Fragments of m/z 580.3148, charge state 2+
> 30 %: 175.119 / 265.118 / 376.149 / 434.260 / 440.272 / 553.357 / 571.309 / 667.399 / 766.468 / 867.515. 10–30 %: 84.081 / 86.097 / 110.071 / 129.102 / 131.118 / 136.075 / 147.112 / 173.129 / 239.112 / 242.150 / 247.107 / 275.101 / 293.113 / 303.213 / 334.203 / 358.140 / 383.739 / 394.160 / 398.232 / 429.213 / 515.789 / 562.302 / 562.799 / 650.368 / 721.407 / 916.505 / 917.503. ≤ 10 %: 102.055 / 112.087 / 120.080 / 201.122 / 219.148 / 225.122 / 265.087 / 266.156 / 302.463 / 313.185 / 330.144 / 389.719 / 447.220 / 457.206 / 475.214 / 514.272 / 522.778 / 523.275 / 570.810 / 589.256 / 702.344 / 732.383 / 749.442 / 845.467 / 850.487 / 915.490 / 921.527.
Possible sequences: {"EYTVNLHKR": 0.99}
PTMs: none
Elemental formula: C51H82N16O15
Calculated monoisotopic mass: 1158.6146 Da
Error: +0.4 ppm
Matched intensity: 74%
Backbone bonds with an ion: 8 of 8
From protein: Large ribosomal subunit protein eL31 (100117921, A0A7M7H4W1)
Protein positions: 21-29
Species: Nasonia vitripennis
Precursor neutral mass: 1158.615 Da
Interpreted peaks: 84.081 = imm. K-17, 86.097 = imm. L/I, 102.055 = a_1, 110.071 = imm. H, 112.087 = imm. R-17, 136.075 = imm. Y, 173.129 = internal TV-28, 175.119 = y_1, 201.122 = internal TV, 265.118 = a_2, 275.101 = b_2-18, 293.113 = b_2, 303.213 = y_2, 334.203 = y_5^2, 376.149 = b_3-18, 383.739 = y_6^2, 394.160 = b_3, 429.213 = b_7^2, 434.260 = y_7^2, 440.272 = y_3, 475.214 = b_4-18, 515.789 = y_8^2, 553.357 = y_4, 571.309 = prec-18^2, 589.256 = b_5-18, 650.368 = y_5-17, 667.399 = y_5, 702.344 = b_6-18, 749.442 = y_6-17, 766.468 = y_6, 850.487 = y_7-17, 867.515 = y_7

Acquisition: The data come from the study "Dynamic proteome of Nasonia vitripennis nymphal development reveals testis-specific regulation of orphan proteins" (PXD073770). Source organism: Nasonia vitripennis. Proteomic profiling of heads, legs and testes of Nasonia vitripennis males across four successive pupal stages (white, red-eyed white, bicolor, black nymph), with a focus on testis differentiation. Each tissue and stage was sampled as three independent pools of 64 wasps. The sample was digested using trypsin. The data come from Q Exactive HF.